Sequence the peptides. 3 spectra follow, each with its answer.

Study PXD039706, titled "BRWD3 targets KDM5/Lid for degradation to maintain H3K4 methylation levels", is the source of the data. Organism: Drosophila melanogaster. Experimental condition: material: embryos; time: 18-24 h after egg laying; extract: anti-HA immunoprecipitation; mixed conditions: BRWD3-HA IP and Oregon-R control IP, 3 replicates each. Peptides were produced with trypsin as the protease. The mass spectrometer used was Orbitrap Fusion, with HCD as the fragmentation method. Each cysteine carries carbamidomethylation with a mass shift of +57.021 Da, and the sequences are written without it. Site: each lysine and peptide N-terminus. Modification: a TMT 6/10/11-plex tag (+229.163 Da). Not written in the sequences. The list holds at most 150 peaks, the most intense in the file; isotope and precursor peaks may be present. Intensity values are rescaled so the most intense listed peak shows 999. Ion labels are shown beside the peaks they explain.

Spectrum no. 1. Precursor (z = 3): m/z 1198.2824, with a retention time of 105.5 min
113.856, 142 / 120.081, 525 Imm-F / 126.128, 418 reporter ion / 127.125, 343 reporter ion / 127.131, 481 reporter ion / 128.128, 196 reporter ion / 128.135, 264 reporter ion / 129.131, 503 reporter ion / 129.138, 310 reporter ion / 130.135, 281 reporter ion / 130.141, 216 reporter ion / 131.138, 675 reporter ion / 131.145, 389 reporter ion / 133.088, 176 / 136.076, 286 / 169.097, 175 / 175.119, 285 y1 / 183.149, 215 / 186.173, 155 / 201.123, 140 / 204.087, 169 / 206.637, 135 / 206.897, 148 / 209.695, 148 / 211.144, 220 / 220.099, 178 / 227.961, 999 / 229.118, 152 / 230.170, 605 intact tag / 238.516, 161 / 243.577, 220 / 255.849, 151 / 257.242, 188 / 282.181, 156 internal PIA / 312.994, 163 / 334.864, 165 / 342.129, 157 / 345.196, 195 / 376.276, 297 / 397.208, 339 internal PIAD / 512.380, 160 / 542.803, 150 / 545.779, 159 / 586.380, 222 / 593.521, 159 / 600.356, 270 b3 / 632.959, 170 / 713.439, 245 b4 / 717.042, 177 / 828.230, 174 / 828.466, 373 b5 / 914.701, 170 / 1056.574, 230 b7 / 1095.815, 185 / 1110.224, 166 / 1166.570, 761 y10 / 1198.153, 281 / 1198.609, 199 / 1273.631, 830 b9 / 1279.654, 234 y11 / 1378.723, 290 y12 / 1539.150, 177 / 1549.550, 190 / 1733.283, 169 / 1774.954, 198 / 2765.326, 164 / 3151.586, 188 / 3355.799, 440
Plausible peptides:
* IEQLDLDGCPIADLGLDFVLPGHANIELCR, 90%
Calculated monoisotopic mass: 3591.8268 Da
Precursor error: -0.4 ppm
Bond coverage: 9 of 29

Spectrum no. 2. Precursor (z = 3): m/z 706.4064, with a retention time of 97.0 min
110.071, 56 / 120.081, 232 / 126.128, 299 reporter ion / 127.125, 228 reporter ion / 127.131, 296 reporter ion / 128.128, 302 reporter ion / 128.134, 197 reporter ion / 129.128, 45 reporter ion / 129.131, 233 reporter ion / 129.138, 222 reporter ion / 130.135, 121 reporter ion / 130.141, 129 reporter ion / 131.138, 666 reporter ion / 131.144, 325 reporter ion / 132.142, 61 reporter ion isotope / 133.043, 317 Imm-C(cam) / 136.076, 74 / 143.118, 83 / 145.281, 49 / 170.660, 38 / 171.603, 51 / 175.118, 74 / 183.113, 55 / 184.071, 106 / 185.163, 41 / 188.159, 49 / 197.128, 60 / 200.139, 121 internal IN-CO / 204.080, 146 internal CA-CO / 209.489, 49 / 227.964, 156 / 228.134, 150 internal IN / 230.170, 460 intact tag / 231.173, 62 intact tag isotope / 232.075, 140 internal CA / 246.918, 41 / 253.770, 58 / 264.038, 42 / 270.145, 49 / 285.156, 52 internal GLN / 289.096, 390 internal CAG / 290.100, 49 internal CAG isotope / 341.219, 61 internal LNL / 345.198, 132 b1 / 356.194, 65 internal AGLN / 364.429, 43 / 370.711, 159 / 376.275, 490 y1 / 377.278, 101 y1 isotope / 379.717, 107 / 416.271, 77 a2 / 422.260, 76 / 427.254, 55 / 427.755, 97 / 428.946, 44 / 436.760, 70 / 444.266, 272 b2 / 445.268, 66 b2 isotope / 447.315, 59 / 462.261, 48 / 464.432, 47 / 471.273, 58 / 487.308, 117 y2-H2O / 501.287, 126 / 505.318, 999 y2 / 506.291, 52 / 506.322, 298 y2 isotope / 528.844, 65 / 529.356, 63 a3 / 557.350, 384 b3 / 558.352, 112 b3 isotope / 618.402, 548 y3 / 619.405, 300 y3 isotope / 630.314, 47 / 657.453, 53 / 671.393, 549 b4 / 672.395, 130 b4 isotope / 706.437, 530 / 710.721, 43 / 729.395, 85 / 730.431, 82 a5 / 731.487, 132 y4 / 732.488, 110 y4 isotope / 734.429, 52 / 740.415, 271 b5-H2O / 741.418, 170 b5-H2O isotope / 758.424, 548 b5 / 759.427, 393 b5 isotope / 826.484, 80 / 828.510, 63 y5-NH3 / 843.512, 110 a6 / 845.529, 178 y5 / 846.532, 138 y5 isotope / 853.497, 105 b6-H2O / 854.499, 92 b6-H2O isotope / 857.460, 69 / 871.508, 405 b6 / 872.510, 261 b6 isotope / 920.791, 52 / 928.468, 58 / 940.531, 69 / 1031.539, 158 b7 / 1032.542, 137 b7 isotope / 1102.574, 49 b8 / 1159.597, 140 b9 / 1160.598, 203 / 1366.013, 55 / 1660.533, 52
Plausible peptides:
* DVINSICAGLNLIEK, 99%
Calculated monoisotopic mass: 2116.1968 Da
Precursor error: +0.3 ppm
Bond coverage: 14 of 14

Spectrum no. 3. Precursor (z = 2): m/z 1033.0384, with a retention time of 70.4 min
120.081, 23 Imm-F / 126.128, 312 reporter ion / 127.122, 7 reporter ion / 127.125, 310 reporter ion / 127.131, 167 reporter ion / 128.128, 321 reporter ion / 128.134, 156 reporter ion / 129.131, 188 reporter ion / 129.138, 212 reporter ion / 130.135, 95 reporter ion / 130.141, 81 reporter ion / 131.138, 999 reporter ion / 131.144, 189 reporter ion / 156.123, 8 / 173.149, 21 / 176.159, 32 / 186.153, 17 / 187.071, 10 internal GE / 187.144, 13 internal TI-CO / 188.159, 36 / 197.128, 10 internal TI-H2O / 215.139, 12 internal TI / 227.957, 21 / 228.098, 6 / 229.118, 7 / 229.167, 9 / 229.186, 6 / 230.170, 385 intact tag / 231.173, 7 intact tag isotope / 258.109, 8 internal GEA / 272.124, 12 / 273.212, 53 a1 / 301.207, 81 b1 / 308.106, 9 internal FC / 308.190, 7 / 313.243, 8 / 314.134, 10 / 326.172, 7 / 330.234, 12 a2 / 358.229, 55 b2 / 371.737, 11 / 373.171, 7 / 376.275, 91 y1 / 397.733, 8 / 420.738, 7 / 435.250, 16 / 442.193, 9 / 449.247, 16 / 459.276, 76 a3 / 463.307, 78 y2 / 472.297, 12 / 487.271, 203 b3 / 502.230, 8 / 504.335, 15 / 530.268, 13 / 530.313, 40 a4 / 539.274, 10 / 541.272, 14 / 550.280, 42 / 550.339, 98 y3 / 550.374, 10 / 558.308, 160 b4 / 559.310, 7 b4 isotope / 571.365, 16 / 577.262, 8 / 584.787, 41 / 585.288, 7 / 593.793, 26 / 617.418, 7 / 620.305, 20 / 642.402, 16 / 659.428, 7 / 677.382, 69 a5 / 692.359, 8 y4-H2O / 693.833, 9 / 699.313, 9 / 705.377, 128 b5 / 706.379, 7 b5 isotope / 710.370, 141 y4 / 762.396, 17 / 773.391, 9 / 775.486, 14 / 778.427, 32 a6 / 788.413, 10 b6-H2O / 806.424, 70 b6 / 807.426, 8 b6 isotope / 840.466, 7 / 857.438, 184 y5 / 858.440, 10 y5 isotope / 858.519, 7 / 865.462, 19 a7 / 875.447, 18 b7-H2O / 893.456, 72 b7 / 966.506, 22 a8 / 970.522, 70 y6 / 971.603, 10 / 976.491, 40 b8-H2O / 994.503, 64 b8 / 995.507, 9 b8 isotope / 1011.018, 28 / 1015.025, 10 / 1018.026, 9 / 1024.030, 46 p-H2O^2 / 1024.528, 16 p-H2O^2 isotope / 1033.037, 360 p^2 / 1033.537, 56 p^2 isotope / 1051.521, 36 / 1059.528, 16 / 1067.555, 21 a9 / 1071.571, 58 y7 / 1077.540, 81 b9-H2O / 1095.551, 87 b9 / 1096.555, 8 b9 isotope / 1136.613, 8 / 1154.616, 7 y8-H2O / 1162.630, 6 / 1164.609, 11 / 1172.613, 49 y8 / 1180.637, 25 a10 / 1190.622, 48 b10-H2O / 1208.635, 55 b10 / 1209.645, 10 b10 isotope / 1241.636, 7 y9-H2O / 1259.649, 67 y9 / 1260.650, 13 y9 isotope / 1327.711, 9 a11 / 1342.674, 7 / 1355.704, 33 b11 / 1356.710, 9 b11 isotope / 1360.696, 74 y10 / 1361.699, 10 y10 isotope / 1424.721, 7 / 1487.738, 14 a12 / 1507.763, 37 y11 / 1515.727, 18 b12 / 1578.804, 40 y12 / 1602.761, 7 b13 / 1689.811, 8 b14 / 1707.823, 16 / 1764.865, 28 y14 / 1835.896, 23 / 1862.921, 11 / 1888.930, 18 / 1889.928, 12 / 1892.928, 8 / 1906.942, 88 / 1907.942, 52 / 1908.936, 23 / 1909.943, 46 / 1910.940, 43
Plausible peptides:
* AGEAFTSTTIFCSSK, 99%
Calculated monoisotopic mass: 2064.0603 Da
Precursor error: +0.9 ppm
Bond coverage: 14 of 14